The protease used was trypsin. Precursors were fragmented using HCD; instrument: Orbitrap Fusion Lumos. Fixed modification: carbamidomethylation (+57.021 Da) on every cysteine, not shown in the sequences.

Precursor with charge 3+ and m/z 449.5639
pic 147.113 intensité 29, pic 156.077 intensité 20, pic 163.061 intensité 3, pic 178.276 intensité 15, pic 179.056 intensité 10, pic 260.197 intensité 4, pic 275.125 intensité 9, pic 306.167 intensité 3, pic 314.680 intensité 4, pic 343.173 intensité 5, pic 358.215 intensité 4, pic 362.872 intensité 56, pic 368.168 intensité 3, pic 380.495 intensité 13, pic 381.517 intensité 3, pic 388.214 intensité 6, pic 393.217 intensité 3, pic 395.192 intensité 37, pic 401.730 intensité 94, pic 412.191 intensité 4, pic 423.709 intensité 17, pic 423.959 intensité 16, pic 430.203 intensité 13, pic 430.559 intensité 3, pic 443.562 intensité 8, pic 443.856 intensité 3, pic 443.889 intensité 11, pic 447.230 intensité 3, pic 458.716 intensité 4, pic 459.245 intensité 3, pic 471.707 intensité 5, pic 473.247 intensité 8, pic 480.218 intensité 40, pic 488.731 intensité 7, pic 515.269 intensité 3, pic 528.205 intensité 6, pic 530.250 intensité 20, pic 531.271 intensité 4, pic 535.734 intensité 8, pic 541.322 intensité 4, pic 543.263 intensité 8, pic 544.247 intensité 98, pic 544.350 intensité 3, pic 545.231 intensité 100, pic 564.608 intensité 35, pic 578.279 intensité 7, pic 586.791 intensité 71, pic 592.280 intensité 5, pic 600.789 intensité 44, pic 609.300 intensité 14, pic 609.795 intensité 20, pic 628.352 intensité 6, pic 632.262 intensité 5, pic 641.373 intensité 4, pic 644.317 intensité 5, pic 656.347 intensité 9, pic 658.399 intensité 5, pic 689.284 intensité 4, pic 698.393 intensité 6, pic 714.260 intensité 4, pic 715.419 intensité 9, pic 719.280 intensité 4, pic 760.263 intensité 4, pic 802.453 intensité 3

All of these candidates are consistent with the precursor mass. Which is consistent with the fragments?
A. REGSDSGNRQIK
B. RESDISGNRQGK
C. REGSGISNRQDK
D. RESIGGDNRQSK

Candidate A, REGSDSGNRQIK. The matched b and y ions number 17 for A, 4 for B, 6 for C and 3 for D.

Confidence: near certain, 99%
Ion assignments: b5 545.231, b10(2+) 544.247, y7(2+) 401.730, y11-18(2+) 586.791, b11(2+) 600.789, b9(2+) 480.218, y1 147.113, b4 430.203, parent-17(3+) 443.889, y6 715.419, b10-17(2+) 535.734, parent-18(3+) 443.562, y6-17 698.393, b5-17 528.205, b6 632.262, y5 658.399, b9-17(2+) 471.707, b3 343.173, b11-17(2+) 592.280, b4-18 412.191, y2 260.197, y5-17 641.373, y6(2+) 358.215, b7 689.284, y10(2+) 531.271, y7 802.453, y7-17(2+) 393.217, y8(2+) 459.245